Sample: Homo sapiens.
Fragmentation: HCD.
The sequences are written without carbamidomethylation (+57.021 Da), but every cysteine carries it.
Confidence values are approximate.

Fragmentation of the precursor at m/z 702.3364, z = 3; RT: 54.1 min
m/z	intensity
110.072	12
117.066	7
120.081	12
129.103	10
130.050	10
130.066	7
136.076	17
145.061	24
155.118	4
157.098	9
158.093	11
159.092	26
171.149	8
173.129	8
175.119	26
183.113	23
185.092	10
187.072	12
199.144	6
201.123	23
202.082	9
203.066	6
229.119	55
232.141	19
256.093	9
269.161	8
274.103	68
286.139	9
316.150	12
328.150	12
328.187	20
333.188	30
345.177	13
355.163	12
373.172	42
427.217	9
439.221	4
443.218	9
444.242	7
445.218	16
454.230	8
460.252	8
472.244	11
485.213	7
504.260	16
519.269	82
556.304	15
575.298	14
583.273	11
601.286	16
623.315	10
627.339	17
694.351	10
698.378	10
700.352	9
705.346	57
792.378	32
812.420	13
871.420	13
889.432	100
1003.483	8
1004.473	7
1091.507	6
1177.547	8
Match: SGEVVEVLDSSNPSWWTGR [confident, 99%]
Elemental formula: C92H137N25O32
Calculated mass: 2103.9861 Da
Bond coverage: 15 of 18
Organism: Homo sapiens
Annotated peaks:
110.072	12	?
117.066	7	a2
120.081	12	?
129.103	10	?
130.050	10	?
130.066	7	?
136.076	17	?
145.061	24	b2
155.118	4	?
157.098	9	internal PS-CO
158.093	11	y1-NH3
159.092	26	immonium W
171.149	8	internal VV-CO
173.129	8	?
175.119	26	y1
183.113	23	?
185.092	10	internal PS
187.072	12	internal GE
199.144	6	internal VV
201.123	23	internal EV-CO
202.082	9	internal SN
203.066	6	internal DS
229.119	55	internal EV
232.141	19	y2
256.093	9	b3-H2O
269.161	8	?
274.103	68	b3
286.139	9	internal GEV
316.150	12	internal LDS
328.150	12	?
328.187	20	internal EVV
333.188	30	y3
345.177	13	a4
355.163	12	b4-H2O
373.172	42	b4
427.217	9	?
439.221	4	?
443.218	9	?
444.242	7	?
445.218	16	y7++
454.230	8	b5-H2O
460.252	8	?
472.244	11	b5
485.213	7	internal NPSW
504.260	16	?
519.269	82	y4
556.304	15	?
575.298	14	?
583.273	11	b6-H2O
601.286	16	b6
623.315	10	?
627.339	17	?
694.351	10	?
698.378	10	?
700.352	9	b7
705.346	57	y5
792.378	32	y6
812.420	13	?
871.420	13	y7-H2O
889.432	100	y7
1003.483	8	y8
1004.473	7	?
1091.507	6	?
1177.547	8	y10